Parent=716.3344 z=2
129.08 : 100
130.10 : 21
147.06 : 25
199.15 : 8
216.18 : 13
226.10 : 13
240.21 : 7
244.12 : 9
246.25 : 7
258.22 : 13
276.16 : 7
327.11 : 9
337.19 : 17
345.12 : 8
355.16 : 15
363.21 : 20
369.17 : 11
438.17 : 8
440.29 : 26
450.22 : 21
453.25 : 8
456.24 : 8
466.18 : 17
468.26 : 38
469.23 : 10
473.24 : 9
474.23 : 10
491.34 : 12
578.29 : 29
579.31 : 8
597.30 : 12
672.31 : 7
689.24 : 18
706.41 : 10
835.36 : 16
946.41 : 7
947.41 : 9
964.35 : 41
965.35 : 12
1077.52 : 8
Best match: (-nh3)-QDKIEEQSQSEK [confident, 99%]
Mods: ammonia loss on the N-terminus
Calculated monoisotopic mass: 1430.6525 Da
Explained intensity: 77%
Protein: Ceramide transfer protein (Cert1, Q9EQG9)
Residues: 333-344
Organism: Mus musculus
Neutral mass: 1430.654 Da
Fragment matches: 147.06 -> y1+, 276.16 -> y2+, 363.21 -> y3+, 491.34 -> y4+, 578.29 -> y5+, 706.41 -> y6+, 835.36 -> y7+, 964.35 -> y8+, 1077.52 -> y9+, 355.16 -> b3+, 468.26 -> b4+, 597.30 -> b5+, 129.08 -> y1-H2O+, 258.22 -> y2-H2O+, 473.24 -> y4-H2O+, 474.23 -> y4-NH3+, 689.24 -> y6-NH3+, 946.41 -> y8-H2O+, 947.41 -> y8-NH3+, 337.19 -> b3-H2O+, 450.22 -> b4-H2O+, 199.15 -> a2+, 327.11 -> a3+, 440.29 -> a4+, 469.23 -> b4+ M+1, 965.35 -> y8+ M+1

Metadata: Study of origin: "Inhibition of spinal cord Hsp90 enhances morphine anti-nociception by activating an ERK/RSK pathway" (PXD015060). The sample material stems from Mus musculus. Sample conditions: material: spinal cord lysate; extract: SDS-PAGE gel slice, in-gel trypsin digest. For these measurements the instrument was Orbitrap Fusion Lumos. Fragment tolerance: 0.5 m/z.